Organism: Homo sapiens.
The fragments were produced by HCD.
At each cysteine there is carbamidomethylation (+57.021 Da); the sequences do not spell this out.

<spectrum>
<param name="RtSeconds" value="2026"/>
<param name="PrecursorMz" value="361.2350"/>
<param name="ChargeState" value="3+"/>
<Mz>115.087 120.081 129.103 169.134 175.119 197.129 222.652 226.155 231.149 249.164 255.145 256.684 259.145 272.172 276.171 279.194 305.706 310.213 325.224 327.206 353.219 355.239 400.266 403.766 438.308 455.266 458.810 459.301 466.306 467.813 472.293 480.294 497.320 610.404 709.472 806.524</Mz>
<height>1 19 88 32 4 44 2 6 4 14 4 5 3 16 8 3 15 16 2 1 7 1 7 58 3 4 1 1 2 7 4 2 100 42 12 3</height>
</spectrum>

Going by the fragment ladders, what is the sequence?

With a charge of 3+, the precursor at m/z 361.2350 amounts to 1080.683 Da as a neutral molecule.

In the y series, reading runs from the C-terminus and begins at water plus a proton (19.018):
y1 175.119: +156.101 = R
y2 272.172: +97.053 = P
y3 400.266: +128.094 = K
y4 497.320: +97.054 = P
y5 610.404: +113.084 = L/I
y6 709.472: +99.068 = V
y7 806.524: +97.052 = P
The whole peptide (MH+) lies 275.17 above the last y ion, matching possibly F + K

b series, read from the N-terminus, beginning at a proton (1.007):
b2 276.171: +275.164 = possibly F + K
b4 472.293: +196.122 = possibly P + V

So far the sequence reads [275.164 Da]PVLPKPR, with masses in place of the unread parts. Read L as L or I.

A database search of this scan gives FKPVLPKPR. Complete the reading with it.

275.164: FK, 275.163 by calculation
The peptide's calculated mass is 1080.681 Da.

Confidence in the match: confident, 99%
Fragment assignments: y1 at 175.12, y2 at 272.17, y3 at 400.27, y4 at 497.32, y4 2+ at 249.16, y5 at 610.40, y5 2+ at 305.71, y6 at 709.47, y6 2+ at 355.24, y7 at 806.52, y7 2+ at 403.77, y8 2+ at 467.81, b2 at 276.17, b4 at 472.29, y2-NH3 at 255.15, y4-NH3 at 480.29, y8-NH3 2+ at 459.30, b2-NH3 at 259.15, b4-NH3 at 455.27, PV-CO internal at 169.13, PV internal at 197.13, KP internal at 226.16, PVL internal at 310.21, KPV internal at 325.22, KPVL internal at 438.31, immonium F at 120.08